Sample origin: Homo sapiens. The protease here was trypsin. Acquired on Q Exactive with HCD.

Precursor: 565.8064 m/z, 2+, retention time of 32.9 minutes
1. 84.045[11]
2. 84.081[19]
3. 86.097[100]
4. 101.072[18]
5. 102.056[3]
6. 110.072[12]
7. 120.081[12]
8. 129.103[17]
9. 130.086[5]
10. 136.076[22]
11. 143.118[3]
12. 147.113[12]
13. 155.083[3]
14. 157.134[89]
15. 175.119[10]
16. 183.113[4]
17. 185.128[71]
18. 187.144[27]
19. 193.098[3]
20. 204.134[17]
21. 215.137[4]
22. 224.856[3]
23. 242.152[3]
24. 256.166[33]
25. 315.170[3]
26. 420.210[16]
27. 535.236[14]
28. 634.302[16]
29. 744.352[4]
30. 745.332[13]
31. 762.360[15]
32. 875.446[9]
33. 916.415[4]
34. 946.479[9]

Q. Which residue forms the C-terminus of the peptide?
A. Lysine (K).

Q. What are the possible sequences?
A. ALAIQVDSEGK
Chance of being right: 0.99

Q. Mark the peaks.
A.
immonium L/I	86.097
a2	157.134
b2	185.128
b3	256.166
immonium K-NH3	84.081
immonium Q	101.072
y1-H2O	129.103
y2	204.134
y6	634.302
y4	420.210
y7	762.360
y5	535.236
y7-NH3	745.332
y1	147.113
immonium E-H2O	84.045
y9	946.479
y8	875.446
y1-NH3	130.086
y7-H2O	744.352
internal IQ	242.152
y3-H2O	315.170
immonium E	102.056